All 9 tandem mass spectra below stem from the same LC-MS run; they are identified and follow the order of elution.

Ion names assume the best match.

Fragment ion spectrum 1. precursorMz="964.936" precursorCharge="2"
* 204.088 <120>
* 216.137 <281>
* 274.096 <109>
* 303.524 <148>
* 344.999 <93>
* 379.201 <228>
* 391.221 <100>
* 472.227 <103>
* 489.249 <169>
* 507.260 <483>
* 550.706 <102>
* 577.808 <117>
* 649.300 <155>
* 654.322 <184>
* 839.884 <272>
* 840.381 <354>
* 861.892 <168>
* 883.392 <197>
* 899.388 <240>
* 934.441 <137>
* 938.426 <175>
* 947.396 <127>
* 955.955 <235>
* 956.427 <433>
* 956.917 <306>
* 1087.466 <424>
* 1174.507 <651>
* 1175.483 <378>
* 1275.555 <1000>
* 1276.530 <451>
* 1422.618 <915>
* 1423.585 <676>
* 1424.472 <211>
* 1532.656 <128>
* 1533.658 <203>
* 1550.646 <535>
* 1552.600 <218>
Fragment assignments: int(SK) at 216.137 | b3 at 379.201 | b4-H2O at 489.249 | b4 at 507.260 | y6 at 649.300 | b5 at 654.322 | y15^2+ at 839.884 | y15^2+ 13C at 840.381 | b15^2+ at 861.892 | y16^2+ at 883.392 | y8 at 899.388 | precursor-H2O^2+ at 955.955 | precursor-NH3^2+ at 956.427 | precursor-NH3^2+ 13C at 956.917 | y10 at 1087.466 | y11 at 1174.507 | y12 at 1275.555 | y13 at 1422.618 | b13-NH3 at 1533.658 | y14 at 1550.646
Match: YSKQFTSSTSYNRGDST (99%)
Monoisotopic mass: 1927.8548 Da | Matched intensity: 69% | Order not shown by the fragments: S8-T9, S10-Y11, N12-D15, S16-T17

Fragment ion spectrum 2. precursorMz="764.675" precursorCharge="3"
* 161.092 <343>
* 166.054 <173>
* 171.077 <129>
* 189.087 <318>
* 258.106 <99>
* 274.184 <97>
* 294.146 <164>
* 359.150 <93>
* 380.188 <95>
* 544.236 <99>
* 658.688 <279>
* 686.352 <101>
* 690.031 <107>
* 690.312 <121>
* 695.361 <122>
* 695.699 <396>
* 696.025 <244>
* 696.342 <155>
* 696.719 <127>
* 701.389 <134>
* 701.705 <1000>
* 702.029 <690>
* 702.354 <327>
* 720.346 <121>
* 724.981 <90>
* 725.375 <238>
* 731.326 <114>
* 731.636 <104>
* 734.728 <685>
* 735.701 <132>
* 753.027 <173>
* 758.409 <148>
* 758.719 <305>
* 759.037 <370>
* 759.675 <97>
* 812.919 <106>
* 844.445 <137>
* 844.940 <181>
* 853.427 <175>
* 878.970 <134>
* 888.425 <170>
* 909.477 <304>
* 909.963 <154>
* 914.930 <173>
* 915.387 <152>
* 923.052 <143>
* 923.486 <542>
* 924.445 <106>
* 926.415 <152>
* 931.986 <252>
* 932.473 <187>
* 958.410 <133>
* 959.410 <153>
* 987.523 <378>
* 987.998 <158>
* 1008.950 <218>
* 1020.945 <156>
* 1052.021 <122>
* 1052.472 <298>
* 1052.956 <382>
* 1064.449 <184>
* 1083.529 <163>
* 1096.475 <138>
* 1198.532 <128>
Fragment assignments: a2 at 161.092 | y1 at 166.054 | b2-H2O at 171.077 | b2 at 189.087 | b3-H2O at 258.106 | y2 at 294.146 | b4-H2O at 359.150 | y6^2+ at 380.188 | y4 at 544.236 | y6-CH4SO at 695.361 | y7 at 888.425 | y15^2+ at 914.930 | y16-CH4SO^2+ at 926.415 | y16^2+ at 958.410 | y17^2+ at 1008.950 | y18^2+ at 1052.472 | y18^2+ 13C at 1052.956
Match: TSSTSYNRGDSTFESKSYKM[Oxidation] (90%)
Monoisotopic mass: 2291.0012 Da | Matched intensity: 23% | Order not shown by the fragments: T1-S2, Y6-F13, S15-K16, S17-Y18

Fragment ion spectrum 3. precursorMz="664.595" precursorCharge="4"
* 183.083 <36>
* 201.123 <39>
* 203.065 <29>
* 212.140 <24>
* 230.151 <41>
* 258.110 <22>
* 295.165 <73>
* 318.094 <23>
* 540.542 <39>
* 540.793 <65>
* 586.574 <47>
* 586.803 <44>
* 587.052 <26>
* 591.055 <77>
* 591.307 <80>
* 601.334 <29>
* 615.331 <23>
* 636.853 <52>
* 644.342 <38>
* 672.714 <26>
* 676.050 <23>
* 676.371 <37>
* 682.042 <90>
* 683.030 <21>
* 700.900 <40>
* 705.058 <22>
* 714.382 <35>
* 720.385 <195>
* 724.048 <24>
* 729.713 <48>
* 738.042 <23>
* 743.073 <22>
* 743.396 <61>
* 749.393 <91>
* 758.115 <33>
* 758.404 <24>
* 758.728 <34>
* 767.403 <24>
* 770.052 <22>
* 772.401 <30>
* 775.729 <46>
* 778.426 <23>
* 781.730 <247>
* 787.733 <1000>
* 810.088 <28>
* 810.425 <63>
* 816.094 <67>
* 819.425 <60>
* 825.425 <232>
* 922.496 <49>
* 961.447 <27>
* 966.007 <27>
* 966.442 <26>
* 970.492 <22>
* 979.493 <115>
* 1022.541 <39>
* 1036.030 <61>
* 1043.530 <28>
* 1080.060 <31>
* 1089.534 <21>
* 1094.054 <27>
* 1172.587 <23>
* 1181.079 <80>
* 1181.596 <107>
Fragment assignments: int(SL) at 201.123 | int(DS) at 203.065 | int(TK-H2O) at 212.140 | int(TK) at 230.151 | b3-H2O at 258.110 | y2 at 295.165 | int(DSD) at 318.094 | b11^2+ at 601.334 | b17^3+ at 615.331 | b12^2+ at 636.853 | b18^3+ at 644.342 | b19^3+ at 682.042 | b13^2+ at 700.900 | b20^3+ at 720.385 | b21^3+ at 749.393 | b22^3+ at 787.733 | b23^3+ at 825.425 | b17^2+ at 922.496 | b18^2+ at 966.007 | b19^2+ at 1022.541 | b20^2+ at 1080.060 | y19-NH3^2+ at 1089.534 | b22-NH3^2+ at 1172.587 | b22^2+ at 1181.079 | y21-H2O^2+ at 1181.596
Match: SSTKGQTKRNLAKGKEESLDSDLY (90%)
Monoisotopic mass: 2654.3511 Da | Matched intensity: 58% | Order not shown by the fragments: S1-L11, G14-E17

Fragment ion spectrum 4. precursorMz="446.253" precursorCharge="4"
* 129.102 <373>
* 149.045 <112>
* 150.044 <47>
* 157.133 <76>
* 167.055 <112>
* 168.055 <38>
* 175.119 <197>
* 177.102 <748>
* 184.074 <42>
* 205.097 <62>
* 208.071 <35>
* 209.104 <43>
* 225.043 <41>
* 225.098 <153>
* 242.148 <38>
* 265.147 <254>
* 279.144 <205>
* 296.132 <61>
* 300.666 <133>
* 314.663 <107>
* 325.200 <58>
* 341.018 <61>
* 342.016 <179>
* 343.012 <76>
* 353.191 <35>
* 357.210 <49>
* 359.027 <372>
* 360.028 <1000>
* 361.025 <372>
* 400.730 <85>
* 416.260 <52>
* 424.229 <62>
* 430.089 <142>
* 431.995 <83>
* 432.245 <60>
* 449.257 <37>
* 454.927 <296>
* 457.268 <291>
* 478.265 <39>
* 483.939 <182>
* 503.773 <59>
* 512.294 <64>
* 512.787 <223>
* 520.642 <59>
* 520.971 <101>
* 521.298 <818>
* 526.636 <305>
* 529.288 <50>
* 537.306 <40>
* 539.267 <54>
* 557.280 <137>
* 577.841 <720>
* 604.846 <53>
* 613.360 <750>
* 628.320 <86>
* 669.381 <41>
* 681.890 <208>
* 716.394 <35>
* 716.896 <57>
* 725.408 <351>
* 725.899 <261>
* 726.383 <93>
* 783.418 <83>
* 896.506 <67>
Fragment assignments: y1 at 175.119 | a2 at 177.102 | b2 at 205.097 | int(HA) at 209.104 | int(SH) at 225.098 | int(LQ) at 242.148 | b5^2+ at 279.144 | int(SHA) at 296.132 | b6^2+ at 314.663 | int(KSH) at 353.191 | y6^2+ at 400.730 | y3 at 416.260 | int(KSHA) at 424.229 | y14^4+ at 431.995 | y14^4+ 13C at 432.245 | y11^3+ at 454.927 | y7^2+ at 457.268 | y12^3+ at 483.939 | int(NRQI) at 512.294 | y8-NH3^2+ at 512.787 | y8^2+ at 521.298 | y13^3+ at 526.636 | a5 at 529.288 | b5-H2O at 539.267 | b5 at 557.280 | y9^2+ at 577.841 | y10-NH3^2+ at 604.846 | y10^2+ at 613.360 | b6 at 628.320 | y5-NH3 at 669.381 | y11^2+ at 681.890 | y12-H2O^2+ at 716.394 | y12-NH3^2+ at 716.896 | y12^2+ at 725.408 | y12^2+ 13C at 725.899 | y6-NH3 at 783.418 | y7-NH3 at 896.506
Match: GFKSHALQLNNRQIR (99%)
Monoisotopic mass: 1780.9809 Da | Matched intensity: 64% | Order not shown by the fragments: N10-R12, Q13-I14

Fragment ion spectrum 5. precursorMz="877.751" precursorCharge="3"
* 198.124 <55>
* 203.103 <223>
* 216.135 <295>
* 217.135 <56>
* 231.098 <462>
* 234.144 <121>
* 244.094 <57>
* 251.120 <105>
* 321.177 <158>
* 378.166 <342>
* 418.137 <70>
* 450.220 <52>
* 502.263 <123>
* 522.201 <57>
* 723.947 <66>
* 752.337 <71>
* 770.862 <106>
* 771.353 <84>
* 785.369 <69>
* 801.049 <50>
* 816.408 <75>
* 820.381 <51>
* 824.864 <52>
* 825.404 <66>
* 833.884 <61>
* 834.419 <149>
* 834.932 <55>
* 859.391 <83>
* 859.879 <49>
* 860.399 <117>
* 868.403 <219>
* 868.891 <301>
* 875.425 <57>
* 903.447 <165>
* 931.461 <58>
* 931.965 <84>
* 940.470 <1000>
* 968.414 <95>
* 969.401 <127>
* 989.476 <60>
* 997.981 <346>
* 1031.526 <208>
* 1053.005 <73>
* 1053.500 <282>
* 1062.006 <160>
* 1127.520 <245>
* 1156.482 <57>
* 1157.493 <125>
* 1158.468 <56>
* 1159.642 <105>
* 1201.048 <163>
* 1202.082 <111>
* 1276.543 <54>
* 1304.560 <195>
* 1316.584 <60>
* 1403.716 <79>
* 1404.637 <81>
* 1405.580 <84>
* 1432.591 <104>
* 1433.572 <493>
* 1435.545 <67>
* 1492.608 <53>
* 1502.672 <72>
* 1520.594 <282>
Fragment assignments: int(KS-H2O) at 198.124 | y3^2+ at 203.103 | int(KS) at 216.135 | int(KS) 13C at 217.135 | b2 at 231.098 | int(QD) at 244.094 | b3 at 378.166 | y4 at 502.263 | int(FMQD) at 522.201 | y20^3+ at 801.049 | y7 at 816.408 | y14-H2O^2+ at 825.404 | y14^2+ at 834.419 | y14^2+ 13C at 834.932 | y8 at 903.447 | y16-H2O^2+ at 931.461 | y16-NH3^2+ at 931.965 | y16^2+ at 940.470 | y17-NH3^2+ at 989.476 | y17^2+ at 997.981 | y9 at 1031.526 | y18-H2O^2+ at 1053.005 | y18-NH3^2+ at 1053.500 | y18^2+ at 1062.006 | y19^2+ at 1127.520 | y10 at 1159.642 | y20^2+ at 1201.048
Match: TEFMQDPDEEHLKKSSQVPRTE (99%)
Monoisotopic mass: 2630.2282 Da | Matched intensity: 55% | Order not shown by the fragments: T1-E2, P7-D8, E9-L12, S16-V18, R20-E22
Looks chimeric with: SSTSYNRGDSTFESKS/2 at m/z 876.89, with y2 at 234.144 | y3 at 321.177 | y4 at 450.220 | b11 at 1156.482 | b13 at 1432.591

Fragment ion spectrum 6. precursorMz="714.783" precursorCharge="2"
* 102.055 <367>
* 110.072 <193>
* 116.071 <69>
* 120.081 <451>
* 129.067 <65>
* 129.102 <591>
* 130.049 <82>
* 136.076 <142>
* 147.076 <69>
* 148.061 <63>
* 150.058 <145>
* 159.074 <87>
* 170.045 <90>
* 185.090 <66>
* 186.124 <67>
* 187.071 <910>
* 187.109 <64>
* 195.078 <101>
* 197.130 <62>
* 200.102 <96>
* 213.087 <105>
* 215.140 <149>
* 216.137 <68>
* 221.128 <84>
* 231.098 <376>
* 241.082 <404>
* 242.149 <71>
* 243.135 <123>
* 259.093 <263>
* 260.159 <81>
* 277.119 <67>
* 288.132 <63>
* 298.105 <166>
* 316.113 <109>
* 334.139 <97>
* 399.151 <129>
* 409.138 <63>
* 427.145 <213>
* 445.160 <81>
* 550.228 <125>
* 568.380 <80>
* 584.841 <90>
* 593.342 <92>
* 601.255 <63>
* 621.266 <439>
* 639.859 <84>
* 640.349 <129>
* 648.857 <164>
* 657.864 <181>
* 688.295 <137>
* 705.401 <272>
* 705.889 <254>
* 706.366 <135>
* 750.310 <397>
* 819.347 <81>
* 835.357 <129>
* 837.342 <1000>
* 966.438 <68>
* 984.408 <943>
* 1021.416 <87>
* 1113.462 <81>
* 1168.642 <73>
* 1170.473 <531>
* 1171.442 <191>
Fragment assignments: a1 at 102.055 | immonium F at 120.081 | y1 at 150.058 | int(EG-CO) at 159.074 | int(EG) at 187.071 | a2 at 231.098 | b2-H2O at 241.082 | b2 at 259.093 | int(EF) at 277.119 | b3-H2O at 298.105 | b3 at 316.113 | int(GEF) at 334.139 | b4-H2O at 427.145 | b4 at 445.160 | y4 at 550.228 | y5 at 621.266 | y6 at 750.310 | y7 at 837.342 | y8 at 984.408 | y9 at 1113.462 | y10 at 1170.473
Match: EEGEFSEAREDM (99%)
Monoisotopic mass: 1427.5511 Da | Matched intensity: 59% | Order not shown by the fragments: R9-D11

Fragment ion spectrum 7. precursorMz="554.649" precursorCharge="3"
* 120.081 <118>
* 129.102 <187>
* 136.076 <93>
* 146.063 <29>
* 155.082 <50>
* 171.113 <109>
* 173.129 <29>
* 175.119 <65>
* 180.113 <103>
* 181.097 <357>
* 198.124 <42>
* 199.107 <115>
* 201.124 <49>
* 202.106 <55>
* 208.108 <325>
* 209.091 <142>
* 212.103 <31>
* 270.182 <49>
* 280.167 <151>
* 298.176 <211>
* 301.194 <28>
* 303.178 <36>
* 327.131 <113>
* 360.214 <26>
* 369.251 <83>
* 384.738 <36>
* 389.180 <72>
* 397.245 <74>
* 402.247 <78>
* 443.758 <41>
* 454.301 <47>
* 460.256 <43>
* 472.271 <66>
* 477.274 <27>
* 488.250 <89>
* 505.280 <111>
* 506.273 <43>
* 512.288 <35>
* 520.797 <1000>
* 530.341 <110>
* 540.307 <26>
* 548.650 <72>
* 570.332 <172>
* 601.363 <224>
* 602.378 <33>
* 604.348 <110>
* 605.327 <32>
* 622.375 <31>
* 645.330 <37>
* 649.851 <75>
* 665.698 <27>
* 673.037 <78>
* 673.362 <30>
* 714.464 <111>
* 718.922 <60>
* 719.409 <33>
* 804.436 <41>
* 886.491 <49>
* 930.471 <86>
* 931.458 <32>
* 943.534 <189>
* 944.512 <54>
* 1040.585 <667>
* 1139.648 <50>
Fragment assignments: int(PG) at 155.082 | int(PT-CO) at 171.113 | int(TV-CO) at 173.129 | y1 at 175.119 | int(PT-H2O) at 181.097 | a2 at 198.124 | int(PT) at 199.107 | int(TV) at 201.124 | b2-H2O at 208.108 | b2-NH3 at 209.091 | int(PGG) at 212.103 | int(PTV-H2O) at 280.167 | int(PTV) at 298.176 | y5^2+ at 301.194 | y2 at 303.178 | int(PGGD) at 327.131 | int(PTVV) at 397.245 | y3 at 402.247 | y8^2+ at 443.758 | y9^2+ at 472.271 | b5-H2O at 505.280 | y10-NH3^2+ at 512.288 | y10^2+ at 520.797 | y4 at 530.341 | precursor-H2O^3+ at 548.650 | y11^2+ at 570.332 | b6-H2O at 604.348 | b6-NH3 at 605.327 | y6 at 714.464 | y14^2+ at 718.922 | b7 at 719.409 | b10-H2O at 930.471 | b10-NH3 at 931.458 | y9 at 943.534 | y10 at 1040.585 | y11 at 1139.648
Match: QPPTVVPGGDLAKVQR (99%)
Monoisotopic mass: 1660.9261 Da | Matched intensity: 73% | Order not shown by the fragments: Q1-P2, P3-V5, G9-D10

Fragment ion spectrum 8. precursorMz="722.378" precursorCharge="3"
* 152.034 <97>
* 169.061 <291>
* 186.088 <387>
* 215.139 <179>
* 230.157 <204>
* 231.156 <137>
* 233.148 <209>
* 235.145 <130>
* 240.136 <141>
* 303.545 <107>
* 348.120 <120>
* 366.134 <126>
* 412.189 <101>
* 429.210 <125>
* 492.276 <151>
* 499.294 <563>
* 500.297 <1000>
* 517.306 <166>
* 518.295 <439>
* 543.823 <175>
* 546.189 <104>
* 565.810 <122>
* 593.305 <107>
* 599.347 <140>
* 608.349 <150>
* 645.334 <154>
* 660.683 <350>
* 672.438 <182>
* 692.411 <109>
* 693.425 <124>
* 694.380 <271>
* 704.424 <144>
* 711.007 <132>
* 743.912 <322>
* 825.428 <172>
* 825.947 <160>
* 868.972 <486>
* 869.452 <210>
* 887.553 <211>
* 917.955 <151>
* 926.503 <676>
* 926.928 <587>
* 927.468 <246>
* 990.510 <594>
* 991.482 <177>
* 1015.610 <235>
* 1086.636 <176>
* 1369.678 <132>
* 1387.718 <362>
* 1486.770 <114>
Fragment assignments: b2-NH3 at 169.061 | b2 at 186.088 | y2-H2O at 215.139 | y2 at 233.148 | int(DSY-H2O) at 348.120 | int(DSY) at 366.134 | b4-NH3 at 412.189 | b4 at 429.210 | y9-H2O^2+ at 499.294 | int(QSKR) at 500.297 | y10^2+ at 543.823 | y11-H2O^2+ at 599.347 | y11^2+ at 608.349 | y18^3+ at 660.683 | y6 at 672.438 | y13^2+ at 694.380 | y14^2+ at 743.912 | b15^2+ at 825.428 | y16^2+ at 868.972 | y8 at 887.553 | y17-NH3^2+ at 917.955 | y17^2+ at 926.503 | y18^2+ at 990.510 | y9 at 1015.610 | y10 at 1086.636 | y13 at 1387.718 | y14 at 1486.770
Match: GQKDSYVGDEAQSKRGILTL (99%)
Monoisotopic mass: 2164.1124 Da | Matched intensity: 66% | Order not shown by the fragments: G1-Q2, S5-Y6, G8-D9, S13-K14, G16-L18, T19-L20

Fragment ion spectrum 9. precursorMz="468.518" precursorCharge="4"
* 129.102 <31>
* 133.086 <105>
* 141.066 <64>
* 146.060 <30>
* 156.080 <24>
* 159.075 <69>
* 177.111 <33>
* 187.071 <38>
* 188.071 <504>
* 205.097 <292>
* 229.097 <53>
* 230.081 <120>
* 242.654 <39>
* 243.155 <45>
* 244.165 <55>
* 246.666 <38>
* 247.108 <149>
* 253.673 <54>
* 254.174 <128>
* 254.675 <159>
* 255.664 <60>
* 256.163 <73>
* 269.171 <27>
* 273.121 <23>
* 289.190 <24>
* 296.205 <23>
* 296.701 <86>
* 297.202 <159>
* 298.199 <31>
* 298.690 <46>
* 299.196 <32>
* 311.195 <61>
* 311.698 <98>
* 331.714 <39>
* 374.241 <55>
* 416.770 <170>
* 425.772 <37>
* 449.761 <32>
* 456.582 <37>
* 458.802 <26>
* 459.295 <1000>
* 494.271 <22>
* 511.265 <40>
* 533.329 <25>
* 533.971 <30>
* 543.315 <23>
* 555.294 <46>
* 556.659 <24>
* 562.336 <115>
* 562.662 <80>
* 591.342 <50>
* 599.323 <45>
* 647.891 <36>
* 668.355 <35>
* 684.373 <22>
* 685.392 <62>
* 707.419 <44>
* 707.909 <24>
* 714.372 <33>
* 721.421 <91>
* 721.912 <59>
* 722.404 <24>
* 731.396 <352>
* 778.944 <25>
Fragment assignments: y1-H2O at 129.102 | a2 at 159.075 | b2 at 187.071 | y2 at 244.165 | b12^3+ at 456.582 | b13^3+ at 494.271 | y13^3+ at 533.329 | b14^3+ at 543.315 | y14^3+ at 562.336 | y14^3+ 13C at 562.662 | b12^2+ at 684.373
Match: GESNKIPRLRTDLFPK (90%)
Monoisotopic mass: 1870.0425 Da | Matched intensity: 9% | Order not shown by the fragments: G1-E2, N4-D12, P15-K16

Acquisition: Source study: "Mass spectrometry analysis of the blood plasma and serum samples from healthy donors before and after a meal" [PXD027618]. Organism: Homo sapiens. Conditions of this sample: material: blood serum; clinical group: healthy; extract: endogenous peptides (below 10 kDa ultrafiltrate, C18 desalted). Undigested sample; no protease applied. Recorded on Q Exactive HF.